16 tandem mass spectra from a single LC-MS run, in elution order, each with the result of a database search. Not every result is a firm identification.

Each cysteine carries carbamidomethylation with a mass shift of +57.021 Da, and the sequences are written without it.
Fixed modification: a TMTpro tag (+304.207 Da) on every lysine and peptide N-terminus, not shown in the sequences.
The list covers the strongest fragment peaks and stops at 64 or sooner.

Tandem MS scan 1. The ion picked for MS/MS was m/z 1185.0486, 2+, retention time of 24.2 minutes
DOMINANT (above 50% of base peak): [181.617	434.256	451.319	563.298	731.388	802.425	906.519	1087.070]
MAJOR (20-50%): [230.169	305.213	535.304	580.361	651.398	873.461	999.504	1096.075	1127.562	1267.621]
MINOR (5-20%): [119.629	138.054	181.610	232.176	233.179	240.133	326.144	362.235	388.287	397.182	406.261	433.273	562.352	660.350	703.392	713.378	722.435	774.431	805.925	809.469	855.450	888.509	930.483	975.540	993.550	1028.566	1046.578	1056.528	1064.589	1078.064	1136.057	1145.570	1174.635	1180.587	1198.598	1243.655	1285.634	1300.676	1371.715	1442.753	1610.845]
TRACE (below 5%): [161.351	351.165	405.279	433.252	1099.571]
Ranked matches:
1) EEPAAAGS[Phospho]GAAS[Phospho]PSAAEK (confidence 98%)
Modifications: phosphorylation on S8 and phosphorylation on S12 | Elemental formula: C81[13C]14H157N21[15N]4O40P2 | Matched intensity: 68%
Fragment matches:
240.133  PAA internal
305.213  intact tag
406.261  a(1)
434.256  b(1)
451.319  y(1)
535.304  a(2)
562.352  y(2)-H2O
563.298  b(2)
580.361  y(2)
651.398  y(3)
660.350  b(3)
703.392  a(4)
713.378  b(4)-H2O
722.435  y(4)
731.388  b(4)
774.431  a(5)
802.425  b(5)
809.469  y(5)
855.450  b(6)-H2O
873.461  b(6)
888.509  y(6)-H2O
906.519  y(6)
930.483  b(7)
975.540  y(7)-H3PO4
999.504  b(8)-H3PO4
1046.578  y(8)-H3PO4
1056.528  b(9)-H3PO4
1127.562  b(10)-H3PO4
1136.057  parent-H3PO4++
1174.635  y(10)-H3PO4
1198.598  b(11)-H3PO4

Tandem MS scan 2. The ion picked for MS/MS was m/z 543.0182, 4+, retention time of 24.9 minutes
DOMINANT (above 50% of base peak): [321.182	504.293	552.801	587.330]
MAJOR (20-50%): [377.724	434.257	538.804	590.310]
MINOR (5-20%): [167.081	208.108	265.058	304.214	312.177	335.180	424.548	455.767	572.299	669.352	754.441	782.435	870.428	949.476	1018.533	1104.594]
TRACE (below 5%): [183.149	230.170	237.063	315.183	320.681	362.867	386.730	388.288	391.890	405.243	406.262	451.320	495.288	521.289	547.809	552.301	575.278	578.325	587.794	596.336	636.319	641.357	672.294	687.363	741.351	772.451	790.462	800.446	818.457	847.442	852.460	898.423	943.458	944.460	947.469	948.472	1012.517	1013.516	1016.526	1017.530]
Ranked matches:
1) ESS[Phospho]PIPS[Phospho]PTSDRK (confidence 98%)
Modifications: phosphorylation on S3 and phosphorylation on S7 | Elemental formula: C74[13C]14H149N19[15N]4O35P2 | Matched intensity: 40%
Fragment matches:
304.214  y(2)++
405.243  y(4)++
406.262  a(1)
424.548  y(8)+++
434.257  b(1)
451.320  y(1)
455.767  y(5)++
495.288  y(6)-H2O++
504.293  y(6)++
521.289  b(2)
538.804  y(7)-H3PO4++
587.330  y(8)-H3PO4++
587.794  y(7)++
590.310  b(3)-H3PO4
636.319  y(8)++
687.363  b(4)-H3PO4
800.446  b(5)-H3PO4
870.428  a(5)
898.423  b(5)

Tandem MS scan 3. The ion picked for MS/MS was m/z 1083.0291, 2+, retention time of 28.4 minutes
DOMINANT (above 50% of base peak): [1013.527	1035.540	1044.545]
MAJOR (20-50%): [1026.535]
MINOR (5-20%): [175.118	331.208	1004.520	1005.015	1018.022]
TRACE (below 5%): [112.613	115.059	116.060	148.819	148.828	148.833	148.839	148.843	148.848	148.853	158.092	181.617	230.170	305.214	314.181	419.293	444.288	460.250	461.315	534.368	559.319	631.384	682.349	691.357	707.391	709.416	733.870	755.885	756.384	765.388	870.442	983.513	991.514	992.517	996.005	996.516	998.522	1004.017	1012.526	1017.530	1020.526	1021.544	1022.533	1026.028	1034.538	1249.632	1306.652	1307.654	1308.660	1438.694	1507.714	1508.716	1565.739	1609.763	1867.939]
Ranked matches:
1) RTS[Phospho]MGGTQQQFVEGVR (confidence 55%)
2) RT[Phospho]SMGGTQQQFVEGVR (confidence 25%)
3) RTSMGGT[Phospho]QQQFVEGVR (confidence 10%)
The fragments leave the site open.
Fragment matches under the best match:
158.092  y(1)-NH3
175.118  y(1)
305.214  intact tag
314.181  y(3)-NH3
331.208  y(3)
460.250  y(4)
461.315  b(1)
534.368  a(2)
559.319  y(5)
631.384  b(3)-H3PO4

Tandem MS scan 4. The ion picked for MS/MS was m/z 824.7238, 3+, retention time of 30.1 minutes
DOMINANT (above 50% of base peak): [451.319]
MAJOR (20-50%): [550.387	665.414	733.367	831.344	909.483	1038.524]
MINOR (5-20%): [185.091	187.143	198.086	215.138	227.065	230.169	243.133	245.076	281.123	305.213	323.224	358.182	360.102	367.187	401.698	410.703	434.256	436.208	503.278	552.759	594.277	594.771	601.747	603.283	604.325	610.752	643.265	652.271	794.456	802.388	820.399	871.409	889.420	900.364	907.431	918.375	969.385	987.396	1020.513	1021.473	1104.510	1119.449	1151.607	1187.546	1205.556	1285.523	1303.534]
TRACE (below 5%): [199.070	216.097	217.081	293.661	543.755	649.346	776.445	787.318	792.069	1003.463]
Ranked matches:
1) ES[Phospho]TESSNTTIEDEDVK (confidence 80%)
2) EST[Phospho]ESSNTTIEDEDVK (confidence 15%)
The fragments leave the site open.
Fragment matches under the best match:
187.143  TI-CO internal
198.086  NT-H2O internal
199.070  ES-H2O internal
215.138  TI internal
216.097  NT internal
217.081  ES internal
227.065  ED-H2O internal
243.133  IE internal
245.076  ED internal
305.213  intact tag
360.102  DED internal
434.256  b(1)
451.319  y(1)
503.278  b(2)-H3PO4
550.387  y(2)
604.325  b(3)-H3PO4
665.414  y(3)
733.367  b(4)-H3PO4
776.445  y(4)-H2O
792.069  parent-H3PO4+++
794.456  y(4)
820.399  b(5)-H3PO4
831.344  b(4)
900.364  b(5)-H2O
907.431  b(6)-H3PO4
909.483  y(5)
918.375  b(5)
987.396  b(6)-H2O
1020.513  y(6)-H2O
1021.473  b(7)-H3PO4
1038.524  y(6)
1119.449  b(7)
1151.607  y(7)
1303.534  b(9)-H2O

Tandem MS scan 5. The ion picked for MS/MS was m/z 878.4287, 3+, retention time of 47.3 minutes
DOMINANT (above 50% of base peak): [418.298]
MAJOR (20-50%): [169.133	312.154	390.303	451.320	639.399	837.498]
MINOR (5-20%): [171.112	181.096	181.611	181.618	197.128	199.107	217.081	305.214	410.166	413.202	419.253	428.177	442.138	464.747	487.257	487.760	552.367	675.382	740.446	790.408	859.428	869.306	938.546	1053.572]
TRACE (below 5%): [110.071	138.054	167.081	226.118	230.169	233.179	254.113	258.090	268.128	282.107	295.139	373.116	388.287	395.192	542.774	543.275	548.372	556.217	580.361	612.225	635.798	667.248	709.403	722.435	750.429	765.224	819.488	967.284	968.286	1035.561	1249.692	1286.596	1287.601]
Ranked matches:
1) IPCDS[Phospho]PQSDPVDTPTSTK (confidence 98%)
Modifications: phosphorylation on S5 | Elemental formula: C96[13C]14H180N23[15N]4O42PS | Matched intensity: 73%
Fragment matches:
169.133  PV-CO internal
171.112  TP-CO internal
181.096  TP-H2O internal
197.128  PV internal
199.107  TP internal
217.081  DT internal
226.118  PQ internal
258.090  PC internal
305.214  intact tag
312.154  DPV internal
373.116  PCD internal
390.303  a(1)
413.202  PVDT internal
418.298  b(1)
419.253  y(5)++
428.177  PQSD internal
451.320  y(1)
552.367  y(2)
639.399  y(3)
675.382  b(3)
722.435  y(4)-H2O
740.446  y(4)
765.224  PCDS[Phospho]PQ internal
790.408  b(4)
819.488  y(5)-H2O
837.498  y(5)
859.428  b(5)-H3PO4
938.546  y(6)
1035.561  y(7)-H2O
1053.572  y(7)
1249.692  y(9)
1286.596  b(9)-H3PO4
1287.601  b(9)-H3PO4 M+1

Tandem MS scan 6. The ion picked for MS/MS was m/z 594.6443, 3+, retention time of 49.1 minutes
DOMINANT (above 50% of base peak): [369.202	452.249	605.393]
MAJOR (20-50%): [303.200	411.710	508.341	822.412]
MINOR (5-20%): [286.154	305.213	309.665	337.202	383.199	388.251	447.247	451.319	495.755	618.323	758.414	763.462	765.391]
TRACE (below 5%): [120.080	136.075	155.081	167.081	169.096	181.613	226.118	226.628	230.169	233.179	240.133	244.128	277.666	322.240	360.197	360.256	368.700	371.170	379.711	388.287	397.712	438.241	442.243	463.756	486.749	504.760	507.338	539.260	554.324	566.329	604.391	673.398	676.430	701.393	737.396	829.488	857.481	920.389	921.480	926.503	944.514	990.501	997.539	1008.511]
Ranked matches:
1) M[Oxidation]PS[Phospho]FGVSAPGK (confidence 99%)
Modifications: oxidation on M1 and phosphorylation on S3 | Elemental formula: C64[13C]14H127N14[15N]4O24PS | Matched intensity: 48%
Fragment matches:
120.080  imm. F
155.081  PG internal
169.096  AP internal
226.118  APG internal
244.128  GVS internal
303.200  y(3)++
305.213  intact tag
451.319  y(1)
452.249  b(1)
508.341  y(2)
605.393  y(3)
618.323  b(3)-H3PO4
676.430  y(4)
763.462  y(5)
765.391  b(4)-H3PO4
822.412  b(5)-H3PO4
920.389  b(5)
921.480  b(6)-H3PO4
1008.511  b(7)-H3PO4

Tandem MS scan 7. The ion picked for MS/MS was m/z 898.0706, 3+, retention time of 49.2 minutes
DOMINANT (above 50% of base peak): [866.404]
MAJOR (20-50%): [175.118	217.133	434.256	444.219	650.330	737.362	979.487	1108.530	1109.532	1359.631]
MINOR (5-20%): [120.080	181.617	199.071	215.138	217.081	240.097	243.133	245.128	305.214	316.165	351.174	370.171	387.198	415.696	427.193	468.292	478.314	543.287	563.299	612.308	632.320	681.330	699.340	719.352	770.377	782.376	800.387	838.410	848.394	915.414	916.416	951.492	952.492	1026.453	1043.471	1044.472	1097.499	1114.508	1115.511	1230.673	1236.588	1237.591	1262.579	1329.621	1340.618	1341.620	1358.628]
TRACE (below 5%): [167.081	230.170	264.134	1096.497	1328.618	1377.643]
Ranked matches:
1) EESSELEQPFAQDTSS[Phospho]VGPDR (confidence 85%)
2) EESSELEQPFAQDTS[Phospho]SVGPDR (confidence 15%)
The fragments leave the site open.
Modifications: phosphorylation on S16 | Elemental formula: C103[13C]7H172N27[15N]2O47P | Matched intensity: 78%
Fragment matches under the best match:
120.080  imm. F
175.118  y(1)
199.071  ES-H2O internal
215.138  EL-CO internal
217.081  ES internal
217.133  PF-CO internal
243.133  EL internal
245.128  PF internal
305.214  intact tag
316.165  PFA internal
370.171  y(3)-NH3
387.198  y(3)
427.193  y(4)-NH3
434.256  b(1)
444.219  y(4)
543.287  y(5)
563.299  b(2)
612.308  y(6)-H3PO4
632.320  b(3)-H2O
650.330  b(3)
699.340  y(7)-H3PO4
719.352  b(4)-H2O
737.362  b(4)
800.387  y(8)-H3PO4
838.410  a(5)
848.394  b(5)-H2O
866.404  b(5)
915.414  y(9)-H3PO4
951.492  a(6)
952.492  a(6) M+1
979.487  b(6)
1043.471  y(10)-H3PO4
1044.472  y(10)-H3PO4 M+1
1108.530  b(7)
1109.532  b(7) M+1
1114.508  y(11)-H3PO4
1115.511  y(11)-H3PO4 M+1
1236.588  b(8)
1237.591  b(8) M+1
1358.628  y(13)-H3PO4

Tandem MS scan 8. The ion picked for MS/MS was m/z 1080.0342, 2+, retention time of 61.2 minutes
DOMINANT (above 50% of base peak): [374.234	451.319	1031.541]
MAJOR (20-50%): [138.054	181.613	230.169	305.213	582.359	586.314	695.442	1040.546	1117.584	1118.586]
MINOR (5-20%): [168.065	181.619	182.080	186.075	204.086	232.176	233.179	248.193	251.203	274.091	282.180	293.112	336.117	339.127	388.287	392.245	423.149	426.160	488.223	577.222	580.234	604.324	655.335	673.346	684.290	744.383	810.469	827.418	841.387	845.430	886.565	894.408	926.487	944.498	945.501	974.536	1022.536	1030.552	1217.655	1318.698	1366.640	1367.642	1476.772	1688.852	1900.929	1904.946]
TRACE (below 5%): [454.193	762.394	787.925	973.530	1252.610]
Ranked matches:
1) S[Phospho]PDSATVSGYDIMK (confidence 50%)
2) SPDSAT[Phospho]VSGYDIMK (confidence 35%)
3) SPDS[Phospho]ATVSGYDIMK (confidence 15%)
The fragments leave the site open.
Fragment matches under the best match:
305.213  intact tag
336.117  GYD internal
423.149  SGYD internal
451.319  y(1)
582.359  y(2)
586.314  b(3)-H3PO4
673.346  b(4)-H3PO4
684.290  b(3)
695.442  y(3)
744.383  b(5)-H3PO4
810.469  y(4)
845.430  b(6)-H3PO4
944.498  b(7)-H3PO4
945.501  b(7)-H3PO4 M+1
973.530  y(5)
974.536  y(5) M+1
1030.552  y(6)
1117.584  y(7)
1118.586  y(7) M+1
1366.640  b(11)-H3PO4

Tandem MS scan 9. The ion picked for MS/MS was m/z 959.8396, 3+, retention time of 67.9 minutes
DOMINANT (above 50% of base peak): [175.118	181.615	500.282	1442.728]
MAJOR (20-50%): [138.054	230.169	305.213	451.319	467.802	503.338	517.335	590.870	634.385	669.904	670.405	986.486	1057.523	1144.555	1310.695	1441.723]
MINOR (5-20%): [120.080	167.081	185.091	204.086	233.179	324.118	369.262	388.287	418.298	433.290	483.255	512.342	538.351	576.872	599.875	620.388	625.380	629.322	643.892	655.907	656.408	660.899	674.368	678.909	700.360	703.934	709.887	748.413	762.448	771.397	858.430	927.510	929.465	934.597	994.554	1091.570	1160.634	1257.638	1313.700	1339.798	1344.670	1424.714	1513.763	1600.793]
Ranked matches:
1) KQS[Phospho]VFSAPSLSAGASAAEPLDR (confidence 98%)
Modifications: phosphorylation on S3 | Elemental formula: C110[13C]14H204N29[15N]4O42P | Matched intensity: 57%
Fragment matches:
120.080  imm. F
167.081  PS-H2O internal
175.118  y(1)
185.091  PS internal
305.213  intact tag
369.262  b(1)++
433.290  b(2)++
467.802  b(3)-H3PO4++
483.255  y(4)-NH3
500.282  y(4)
517.335  b(4)-H3PO4++
590.870  b(5)-H3PO4++
629.322  y(5)
634.385  b(6)-H3PO4++
669.904  b(7)-H3PO4++
670.405  b(7)-H3PO4++ M+1
674.368  b(6)-H2O++
700.360  y(6)
709.887  b(7)-H2O++
771.397  y(7)
858.430  y(8)
929.465  y(9)
934.597  b(3)-H3PO4
986.486  y(10)
1057.523  y(11)
1144.555  y(12)
1257.638  y(13)
1344.670  y(14)
1441.723  y(15)
1442.728  y(15) M+1

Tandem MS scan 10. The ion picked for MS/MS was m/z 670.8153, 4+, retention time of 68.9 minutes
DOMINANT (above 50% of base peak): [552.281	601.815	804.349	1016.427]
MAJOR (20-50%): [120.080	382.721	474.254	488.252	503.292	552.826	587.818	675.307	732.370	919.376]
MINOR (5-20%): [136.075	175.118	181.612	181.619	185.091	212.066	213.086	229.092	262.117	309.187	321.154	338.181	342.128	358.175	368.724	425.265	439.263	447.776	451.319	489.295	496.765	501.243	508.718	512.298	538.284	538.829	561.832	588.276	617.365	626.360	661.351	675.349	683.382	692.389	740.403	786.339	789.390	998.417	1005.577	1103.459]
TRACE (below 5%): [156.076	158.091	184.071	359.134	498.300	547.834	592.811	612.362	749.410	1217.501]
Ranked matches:
1) RSS[Phospho]FLQVFNNSPDESSYYR (confidence 60%)
2) RS[Phospho]SFLQVFNNSPDESSYYR (confidence 40%)
The fragments leave the site open.
Fragment matches under the best match:
120.080  imm. F
136.075  imm. Y
158.091  y(1)-NH3
175.118  y(1)
185.091  SP internal
213.086  PD internal
229.092  NN internal
262.117  FN internal
309.187  b(3)-H3PO4++
321.154  y(2)-NH3
338.181  y(2)
342.128  PDE internal
358.175  b(3)++
382.721  b(4)-H3PO4++
439.263  b(5)-H3PO4++
488.252  b(5)++
501.243  y(3)
503.292  b(6)-H3PO4++
508.718  y(8)++
552.281  b(6)++
552.826  b(7)-H3PO4++
588.276  y(4)
592.811  b(7)-H2O++
601.815  b(7)++
617.365  b(3)-H3PO4
626.360  b(8)-H3PO4++
675.307  y(5)
675.349  b(8)++
683.382  b(9)-H3PO4++
732.370  b(9)++
740.403  b(10)-H3PO4++
786.339  y(6)-H2O
789.390  b(10)++
804.349  y(6)
919.376  y(7)
998.417  y(8)-H2O
1005.577  b(6)-H3PO4
1016.427  y(8)
1103.459  y(9)
1217.501  y(10)

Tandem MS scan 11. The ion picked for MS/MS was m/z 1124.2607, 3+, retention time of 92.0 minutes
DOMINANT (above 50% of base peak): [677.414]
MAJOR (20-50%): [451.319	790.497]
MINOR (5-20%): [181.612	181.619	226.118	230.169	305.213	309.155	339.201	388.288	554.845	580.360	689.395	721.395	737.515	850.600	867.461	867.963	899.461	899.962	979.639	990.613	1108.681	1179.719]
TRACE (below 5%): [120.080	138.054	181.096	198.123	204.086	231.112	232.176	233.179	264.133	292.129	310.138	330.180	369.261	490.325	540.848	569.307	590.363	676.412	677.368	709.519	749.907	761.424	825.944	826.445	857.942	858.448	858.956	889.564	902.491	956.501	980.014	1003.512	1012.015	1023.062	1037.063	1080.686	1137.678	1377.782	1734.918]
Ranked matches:
1) KIEEAM[Oxidation]DGSET[Phospho]PQLFTVLPEK (confidence 95%)
Modifications: oxidation on M6 and phosphorylation on T11 | Elemental formula: C128[13C]21H244N27[15N]6O49PS | Matched intensity: 66%
Fragment matches:
120.080  imm. F
198.123  PQ-CO internal
226.118  PQ internal
305.213  intact tag
339.201  PQL internal
369.261  b(1)++
451.319  y(1)
490.325  b(3)++
554.845  b(4)++
580.360  y(2)
590.363  b(5)++
677.414  y(3)
709.519  a(1)
721.395  b(7)++
737.515  b(1)
749.907  b(8)++
790.497  y(4)
850.600  b(2)
857.942  b(10)++
858.448  b(10)++ M+1
858.956  b(10)++ M+2
889.564  y(5)
899.461  b(11)-H3PO4++
899.962  b(11)-H3PO4++ M+1
979.639  b(3)
990.613  y(6)
1012.015  b(13)-H3PO4++
1080.686  a(4)
1108.681  b(4)
1137.678  y(7)
1179.719  b(5)
1377.782  b(7)-CH4SO

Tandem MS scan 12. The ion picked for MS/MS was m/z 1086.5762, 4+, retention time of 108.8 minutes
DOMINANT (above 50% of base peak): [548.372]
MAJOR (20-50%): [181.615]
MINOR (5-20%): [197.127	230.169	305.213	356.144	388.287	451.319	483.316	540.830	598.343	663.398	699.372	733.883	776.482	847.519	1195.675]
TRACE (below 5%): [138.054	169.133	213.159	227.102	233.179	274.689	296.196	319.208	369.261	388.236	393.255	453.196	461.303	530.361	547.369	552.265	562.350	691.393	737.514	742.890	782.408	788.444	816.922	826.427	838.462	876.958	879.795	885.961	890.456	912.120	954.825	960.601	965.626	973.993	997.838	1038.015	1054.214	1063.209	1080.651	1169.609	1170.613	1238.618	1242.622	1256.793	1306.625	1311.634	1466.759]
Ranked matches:
1) KLDDDSDS[Phospho]PSFFEEKPEEPVVLALDPK (confidence 95%)
Modifications: phosphorylation on S8 | Elemental formula: C168[13C]28H309N34[15N]8O64P | Matched intensity: 70%
Fragment matches:
169.133  PV-CO internal
197.127  PV internal
213.159  VL internal
227.102  PE internal
274.689  y(2)++
296.196  PVV internal
305.213  intact tag
356.144  PEE internal
369.261  b(1)++
451.319  y(1)
453.196  PEEP internal
483.316  b(3)++
530.361  y(2)-H2O
540.830  b(4)++
548.372  y(2)
552.265  PEEPV internal
562.350  EK internal
598.343  b(5)++
663.398  y(3)
691.393  EEK internal
699.372  b(7)++
733.883  b(8)-H3PO4++
737.514  b(1)
776.482  y(4)
782.408  b(9)-H3PO4++
788.444  EEKP internal
838.462  FEEK internal
847.519  y(5)
960.601  y(6)
965.626  b(3)
1080.651  b(4)
1195.675  b(5)
1466.759  b(8)-H3PO4

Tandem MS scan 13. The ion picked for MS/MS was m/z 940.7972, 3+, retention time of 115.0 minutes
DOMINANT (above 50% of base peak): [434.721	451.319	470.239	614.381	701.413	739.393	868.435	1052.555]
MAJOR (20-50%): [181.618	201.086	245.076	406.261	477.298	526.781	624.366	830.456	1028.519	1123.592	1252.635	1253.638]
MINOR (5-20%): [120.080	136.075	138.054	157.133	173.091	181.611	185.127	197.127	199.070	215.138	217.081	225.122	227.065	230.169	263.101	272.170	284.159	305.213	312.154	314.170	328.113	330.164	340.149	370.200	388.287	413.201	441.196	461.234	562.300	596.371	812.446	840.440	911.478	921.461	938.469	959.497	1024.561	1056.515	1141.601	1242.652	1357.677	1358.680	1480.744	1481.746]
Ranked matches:
1) TAFDEAIAELDTLS[Phospho]EESYK (confidence 99%)
Modifications: phosphorylation on S14 | Elemental formula: C109[13C]14H193N22[15N]4O46P | Matched intensity: 73%
Fragment matches:
120.080  imm. F
136.075  imm. Y
157.133  AI-CO internal
173.091  EA-CO internal
185.127  AI internal
197.127  TL-H2O internal
199.070  DT-H2O internal
201.086  EA internal
215.138  TL internal
217.081  DT internal
227.065  DE-H2O internal
245.076  DE internal
263.101  FD internal
305.213  intact tag
312.154  LDT-H2O internal
314.170  EAI internal
330.164  LDT internal
406.261  b(1)
451.319  y(1)
477.298  b(2)
596.371  a(3)
614.381  y(2)
624.366  b(3)
701.413  y(3)
739.393  b(4)
812.446  y(4)-H2O
830.456  y(4)
840.440  a(5)
868.435  b(5)
921.461  b(6)-H2O
959.497  y(5)
1024.561  a(7)
1028.519  y(6)-H3PO4
1052.555  b(7)
1123.592  b(8)
1141.601  y(7)-H3PO4
1242.652  y(8)-H3PO4
1252.635  b(9)
1253.638  b(9) M+1
1357.677  y(9)-H3PO4
1358.680  y(9)-H3PO4 M+1
1480.744  b(11)
1481.746  b(11) M+1

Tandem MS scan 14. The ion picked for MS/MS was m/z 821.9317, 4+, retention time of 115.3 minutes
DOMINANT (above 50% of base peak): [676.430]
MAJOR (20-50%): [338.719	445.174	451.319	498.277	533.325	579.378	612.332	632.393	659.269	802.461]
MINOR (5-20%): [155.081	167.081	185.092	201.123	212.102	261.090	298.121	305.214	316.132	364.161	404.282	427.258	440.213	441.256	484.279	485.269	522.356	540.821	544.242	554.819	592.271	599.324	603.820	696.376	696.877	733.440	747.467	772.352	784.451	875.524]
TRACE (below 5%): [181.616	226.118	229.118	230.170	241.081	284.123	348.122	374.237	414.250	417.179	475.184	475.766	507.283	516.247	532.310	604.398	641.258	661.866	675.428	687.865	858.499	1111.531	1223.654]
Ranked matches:
1) VEVTS[Phospho]PNLDVSLPSMEVDIQAPGAK (confidence 98%)
Modifications: phosphorylation on S5 | Elemental formula: C128[13C]14H237N30[15N]4O49PS | Matched intensity: 66%
Fragment matches:
155.081  PG internal
167.081  PS-H2O internal
185.092  PS internal
201.123  VT internal
212.102  PN internal
226.118  APG internal
229.118  EV internal
261.090  ME internal
298.121  PSM-H2O internal
305.214  intact tag
316.132  PSM internal
338.719  y(4)++
348.122  SME internal
374.237  y(5)++
404.282  b(1)
440.213  PNLD internal
445.174  PSME internal
451.319  y(1)
475.184  MEVD internal
522.356  y(2)
533.325  b(2)
544.242  PSMEV internal
579.378  y(3)
604.398  a(3)
632.393  b(3)
659.269  PSMEVD internal
676.430  y(4)
733.440  b(4)
747.467  y(5)
802.461  b(5)-H3PO4
858.499  y(6)-NH3
875.524  y(6)
1111.531  b(7)

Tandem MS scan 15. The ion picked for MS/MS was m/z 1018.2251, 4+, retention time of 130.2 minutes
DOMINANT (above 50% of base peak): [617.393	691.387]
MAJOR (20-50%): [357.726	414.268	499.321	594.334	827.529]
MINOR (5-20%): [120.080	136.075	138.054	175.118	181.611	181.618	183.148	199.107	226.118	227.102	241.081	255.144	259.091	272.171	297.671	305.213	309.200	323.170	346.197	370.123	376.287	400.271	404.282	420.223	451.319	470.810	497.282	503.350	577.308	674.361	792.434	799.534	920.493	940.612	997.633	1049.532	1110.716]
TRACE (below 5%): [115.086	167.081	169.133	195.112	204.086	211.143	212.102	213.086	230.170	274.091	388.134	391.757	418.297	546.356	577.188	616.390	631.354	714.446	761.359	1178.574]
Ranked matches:
1) VVNPLIGLLGEYGGDSDY[Phospho]EEEEEEEQTPPPQPR (confidence 35%)
2) VVNPLIGLLGEY[Phospho]GGDSDYEEEEEEEQTPPPQPR (confidence 35%)
3) VVNPLIGLLGEYGGDS[Phospho]DYEEEEEEEQTPPPQPR (confidence 25%)
The fragments leave the site open.
Fragment matches under the best match:
136.075  imm. Y
175.118  y(1)
183.148  PL-CO internal
195.112  PP internal
199.107  TP internal
211.143  PL internal
212.102  NP internal
226.118  PQ internal
241.081  EE-H2O internal
255.144  y(2)-NH3
259.091  EE internal
272.171  y(2)
297.671  y(5)++
305.213  intact tag
323.170  PPQ internal
346.197  y(6)++
370.123  EEE-H2O internal
376.287  a(1)
388.134  EEE internal
404.282  b(1)
420.223  PPPQ internal
497.282  y(4)
503.350  b(2)
577.308  y(5)-NH3
594.334  y(5)
617.393  b(3)
674.361  y(6)-NH3
691.387  y(6)
714.446  b(4)
792.434  y(7)
799.534  a(5)
827.529  b(5)
920.493  y(8)
940.612  b(6)
997.633  b(7)
1049.532  y(9)
1110.716  b(8)
1178.574  y(10)

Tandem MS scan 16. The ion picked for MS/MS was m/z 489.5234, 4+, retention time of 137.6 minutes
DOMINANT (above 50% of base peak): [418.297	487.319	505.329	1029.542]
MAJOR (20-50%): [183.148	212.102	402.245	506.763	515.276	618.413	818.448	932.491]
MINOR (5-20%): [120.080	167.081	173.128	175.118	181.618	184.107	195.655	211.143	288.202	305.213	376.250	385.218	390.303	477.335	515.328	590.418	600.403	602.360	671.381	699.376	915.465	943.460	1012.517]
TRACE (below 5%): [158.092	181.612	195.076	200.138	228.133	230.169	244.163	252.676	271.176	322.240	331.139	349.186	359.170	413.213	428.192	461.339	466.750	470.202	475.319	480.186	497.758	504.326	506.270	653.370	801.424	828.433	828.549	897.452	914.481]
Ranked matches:
1) ISLPLPNFS[Phospho]SLNLR (confidence 98%)
Modifications: phosphorylation on S9 | Elemental formula: C80[13C]7H145N20[15N]2O26P | Matched intensity: 80%
Fragment matches:
120.080  imm. F
158.092  y(1)-NH3
175.118  y(1)
183.148  LP-CO internal
184.107  PN-CO internal
200.138  LN-CO internal
211.143  LP internal
212.102  PN internal
228.133  LN internal
271.176  y(2)-NH3
288.202  y(2)
305.213  intact tag
359.170  PNF internal
385.218  y(3)-NH3
390.303  a(1)
402.245  y(3)
418.297  b(1)
466.750  y(8)-H3PO4++
477.335  a(2)
487.319  b(2)-H2O
505.329  b(2)
515.276  y(9)-H3PO4++
515.328  y(4)
590.418  a(3)
600.403  b(3)-H2O
602.360  y(5)
618.413  b(3)
671.381  y(6)-H3PO4
818.448  y(7)-H3PO4
828.549  b(5)
932.491  y(8)-H3PO4
1029.542  y(9)-H3PO4

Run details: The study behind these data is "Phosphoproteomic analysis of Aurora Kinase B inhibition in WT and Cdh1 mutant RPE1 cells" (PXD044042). Biological source: Homo sapiens. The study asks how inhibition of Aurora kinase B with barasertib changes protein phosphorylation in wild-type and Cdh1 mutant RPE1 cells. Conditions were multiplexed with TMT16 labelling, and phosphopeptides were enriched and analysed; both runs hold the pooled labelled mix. Urea lysis, reduction/alkylation, LysC/trypsin digestion, TMT16 labelling, pooling, Fe-NTA phosphopeptide enrichment, StageTip desalting; hrMS2 on Orbitrap Eclipse (flow-through fractionated by basic reverse phase for RTS-SPS-MS3). Conditions of this sample: strain: RPE1; material: cells; tmt mix: wild type and Cdh1 mutant, barasertib and untreated. Digestion protease: trypsin. For these measurements the instrument was Orbitrap Eclipse and fragmentation was done by HCD.